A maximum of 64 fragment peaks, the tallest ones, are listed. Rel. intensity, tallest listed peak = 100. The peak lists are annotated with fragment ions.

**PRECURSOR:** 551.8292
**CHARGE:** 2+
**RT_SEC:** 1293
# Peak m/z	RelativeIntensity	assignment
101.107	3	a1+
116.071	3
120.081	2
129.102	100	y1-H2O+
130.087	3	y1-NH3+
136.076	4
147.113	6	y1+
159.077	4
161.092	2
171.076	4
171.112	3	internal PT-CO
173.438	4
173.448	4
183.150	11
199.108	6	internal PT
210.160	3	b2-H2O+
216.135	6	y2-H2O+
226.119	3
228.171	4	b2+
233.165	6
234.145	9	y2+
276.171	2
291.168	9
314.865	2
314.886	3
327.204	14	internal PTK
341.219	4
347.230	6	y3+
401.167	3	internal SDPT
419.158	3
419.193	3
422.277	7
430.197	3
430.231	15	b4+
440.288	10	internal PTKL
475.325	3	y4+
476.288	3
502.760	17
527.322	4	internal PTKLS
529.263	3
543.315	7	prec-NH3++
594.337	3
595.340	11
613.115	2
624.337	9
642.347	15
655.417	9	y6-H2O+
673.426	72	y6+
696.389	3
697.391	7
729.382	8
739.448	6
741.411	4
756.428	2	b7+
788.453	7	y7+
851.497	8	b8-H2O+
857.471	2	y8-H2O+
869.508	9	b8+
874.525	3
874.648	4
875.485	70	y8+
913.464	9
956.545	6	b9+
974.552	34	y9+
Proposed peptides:
#1 KVSDPTKLSK | very strong
Cleavages seen: 8 of 9; From protein: ATP-dependent RNA helicase DHX8 (DHX8, Q14562); Position in protein: 1182-1191; Measured neutral mass: 1101.644 Da; Stretches of unproven order: P5-T6

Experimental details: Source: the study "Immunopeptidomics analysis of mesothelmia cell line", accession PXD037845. The biological source of the sample is Homo sapiens. HLA class I immunopeptidome of a patient-derived epithelioid mesothelioma cell line, explored to find candidate tumor antigens (cancer testis antigens, endogenous retrovirus-derived and modified peptides) for vaccines. HLA-I peptides were immunoprecipitated from one cell line and fractionated into 10 pooled RP-HPLC fractions, each analysed by LC-MS/MS. Proteolytic digestion was not part of the sample preparation. Spectra from Orbitrap Fusion.